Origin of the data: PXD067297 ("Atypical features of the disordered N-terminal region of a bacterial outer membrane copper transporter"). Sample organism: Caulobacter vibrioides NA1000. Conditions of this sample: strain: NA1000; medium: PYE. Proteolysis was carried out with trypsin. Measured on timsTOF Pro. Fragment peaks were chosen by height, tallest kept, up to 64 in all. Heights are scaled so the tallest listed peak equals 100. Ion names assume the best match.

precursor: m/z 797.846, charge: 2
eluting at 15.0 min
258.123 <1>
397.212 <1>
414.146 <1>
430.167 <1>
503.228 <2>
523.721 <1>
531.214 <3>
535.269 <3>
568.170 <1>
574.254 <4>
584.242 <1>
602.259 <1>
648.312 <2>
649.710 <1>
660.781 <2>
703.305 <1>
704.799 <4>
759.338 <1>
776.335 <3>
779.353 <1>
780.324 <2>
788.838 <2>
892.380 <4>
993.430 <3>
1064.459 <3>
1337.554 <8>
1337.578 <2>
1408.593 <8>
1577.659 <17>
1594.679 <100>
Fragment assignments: 397.212 [y3 +YSK], 648.312 [y5 +NH], 892.380 [y7 +DE], 993.430 [y8 +T], 1064.459 [y9 +A], 1337.554 [y12 +GDT], 1408.593 [y13 +A], 704.799 [y13²⁺], 258.123 [b2 +WA], 430.167 [b4 +GD], 531.214 [b5 +T], 602.259 [b6 +A], 703.305 [b7 +T], 759.338 [y6-H2O], 523.721 [y9-H2O²⁺], 574.254 [y10-H2O²⁺], 660.781 [y12-NH3²⁺], 584.242 [b6-H2O], 503.228 [a5], 788.838 [p-H2O²⁺], 1594.679 [p]
Possible peptides: {"WAGDTATDENHYSK": "very strong"}
Chemical formula: C68H95N19O26
Theoretical neutral mass: 1593.6696 Da
Protein: Ubiquinone biosynthesis protein COQ9 (CCNA_03405, A0A0H3CD66)
Order not shown by the fragments: G3-D4, D8-E9, N10-H11, Y12-K14